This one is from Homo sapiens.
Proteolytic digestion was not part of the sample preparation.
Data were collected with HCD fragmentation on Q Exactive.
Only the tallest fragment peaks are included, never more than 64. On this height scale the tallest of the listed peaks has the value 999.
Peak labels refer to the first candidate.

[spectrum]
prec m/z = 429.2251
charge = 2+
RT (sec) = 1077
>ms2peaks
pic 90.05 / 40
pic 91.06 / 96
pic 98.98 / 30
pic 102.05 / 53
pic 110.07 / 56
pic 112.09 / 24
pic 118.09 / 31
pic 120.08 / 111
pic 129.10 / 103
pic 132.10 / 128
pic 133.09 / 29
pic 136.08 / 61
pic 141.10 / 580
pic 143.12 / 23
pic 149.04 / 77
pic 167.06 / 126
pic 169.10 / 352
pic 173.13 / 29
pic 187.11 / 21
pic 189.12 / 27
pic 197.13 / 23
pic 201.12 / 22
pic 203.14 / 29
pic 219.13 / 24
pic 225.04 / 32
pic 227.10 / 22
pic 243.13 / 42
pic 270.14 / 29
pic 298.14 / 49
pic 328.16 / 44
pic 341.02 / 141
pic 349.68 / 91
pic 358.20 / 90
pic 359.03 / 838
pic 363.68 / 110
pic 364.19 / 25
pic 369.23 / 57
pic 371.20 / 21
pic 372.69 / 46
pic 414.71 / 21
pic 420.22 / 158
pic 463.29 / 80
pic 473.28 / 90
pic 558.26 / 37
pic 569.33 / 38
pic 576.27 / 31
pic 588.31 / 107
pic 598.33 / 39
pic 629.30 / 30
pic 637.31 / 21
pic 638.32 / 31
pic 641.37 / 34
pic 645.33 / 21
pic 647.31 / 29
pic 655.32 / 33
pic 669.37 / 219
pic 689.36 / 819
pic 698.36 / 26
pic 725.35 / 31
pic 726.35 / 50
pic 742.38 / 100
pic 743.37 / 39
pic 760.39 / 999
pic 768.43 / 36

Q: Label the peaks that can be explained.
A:
m/z 760.39: y7
m/z 689.36: y6
m/z 141.10: a2
m/z 169.10: b2
m/z 420.22: prec-18^2
m/z 132.10: y1
m/z 363.68: b7^2
m/z 588.31: y5
m/z 742.38: y7-18
m/z 473.28: y4
m/z 726.35: b7
m/z 328.16: b6^2
m/z 743.37: y7-17
m/z 655.32: b6
m/z 203.14: y2
m/z 270.14: b3
m/z 698.36: a7
m/z 112.09: immonium R-17
m/z 637.31: b6-18

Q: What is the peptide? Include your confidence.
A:
#1 PATDRNAL: 99%

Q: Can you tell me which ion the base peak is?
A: The identity of the m/z 760.39 peak is y7: the last 7 residues (ATDRNAL), charge 1+.

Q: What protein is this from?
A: Eukaryotic translation initiation factor 3 subunit E (EIF3E, P60228), residues 159 to 166.

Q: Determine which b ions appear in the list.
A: b2, b3, b6 and b7.

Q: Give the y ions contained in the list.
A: y1, y2, y4, y5, y6 and y7.